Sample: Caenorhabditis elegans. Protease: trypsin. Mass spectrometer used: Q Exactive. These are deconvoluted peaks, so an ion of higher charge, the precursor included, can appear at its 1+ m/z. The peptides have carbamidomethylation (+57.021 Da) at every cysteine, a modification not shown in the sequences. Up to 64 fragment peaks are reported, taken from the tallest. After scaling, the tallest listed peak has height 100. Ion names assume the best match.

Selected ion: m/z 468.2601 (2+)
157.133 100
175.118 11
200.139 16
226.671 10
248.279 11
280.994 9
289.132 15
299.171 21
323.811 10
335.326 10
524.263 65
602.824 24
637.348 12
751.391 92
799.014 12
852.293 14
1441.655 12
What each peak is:
- 175.118: y1
- 524.263: y4
- 637.348: y5
- 751.391: y6
- 299.171: b3
- 289.132: y2-NH3
- 157.133: a2
Peptide call: ALNIAFMR
Confidence: confident, 98%
Mods: none
Elemental formula: C42H70N12O10S
Monoisotopic mass: 934.5059 Da
Error: -0.2 ppm
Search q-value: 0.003
Organism: Caenorhabditis elegans
Measured neutral mass: 934.506 Da